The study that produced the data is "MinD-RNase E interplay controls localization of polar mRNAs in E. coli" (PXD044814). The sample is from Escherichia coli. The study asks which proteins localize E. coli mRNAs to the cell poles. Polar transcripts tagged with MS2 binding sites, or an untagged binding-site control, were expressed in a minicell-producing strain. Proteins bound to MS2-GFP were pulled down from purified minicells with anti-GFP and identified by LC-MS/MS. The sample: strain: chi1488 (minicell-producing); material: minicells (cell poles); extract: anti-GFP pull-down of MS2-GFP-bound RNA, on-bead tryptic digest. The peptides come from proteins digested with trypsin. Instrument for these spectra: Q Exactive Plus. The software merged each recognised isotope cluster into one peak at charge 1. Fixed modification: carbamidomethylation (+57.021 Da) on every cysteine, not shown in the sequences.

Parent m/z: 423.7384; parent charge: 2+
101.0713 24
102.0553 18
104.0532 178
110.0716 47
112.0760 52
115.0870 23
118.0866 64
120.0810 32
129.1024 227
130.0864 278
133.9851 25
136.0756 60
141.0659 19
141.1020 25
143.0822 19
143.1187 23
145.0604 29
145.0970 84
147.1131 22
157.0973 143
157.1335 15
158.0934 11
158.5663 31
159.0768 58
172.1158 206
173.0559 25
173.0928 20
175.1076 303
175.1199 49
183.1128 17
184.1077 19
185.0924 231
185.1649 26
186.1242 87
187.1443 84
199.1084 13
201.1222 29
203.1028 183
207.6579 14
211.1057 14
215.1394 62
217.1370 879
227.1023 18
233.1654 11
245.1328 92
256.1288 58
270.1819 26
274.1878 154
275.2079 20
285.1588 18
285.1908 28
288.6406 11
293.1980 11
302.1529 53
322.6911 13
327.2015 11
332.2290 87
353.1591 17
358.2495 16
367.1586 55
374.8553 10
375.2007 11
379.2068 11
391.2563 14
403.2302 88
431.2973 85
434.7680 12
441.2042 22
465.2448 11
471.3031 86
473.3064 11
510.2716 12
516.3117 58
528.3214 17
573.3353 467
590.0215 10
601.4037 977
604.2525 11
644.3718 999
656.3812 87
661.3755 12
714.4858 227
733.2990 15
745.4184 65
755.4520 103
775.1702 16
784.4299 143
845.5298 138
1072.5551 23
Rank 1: TTAGLEVR - 99%
Formula: C35H63N11O13
Calculated monoisotopic mass: 845.4607 Da
Mass error: +1.8 ppm
Explained intensity: 33%
Bond coverage: 7 of 7
Residues the ladder does not order: none
Fragment ions:
mz,ion
175.1199,y1
274.1878,y2
403.2302,y3
516.3117,y4
573.3353,y5
644.3718,y6
322.6911,y6^2
745.4184,y7
203.1028,b2
158.0934,y1-NH3
185.0924,b2-H2O
256.1288,b3-H2O
175.1076,a2
102.0553,immonium E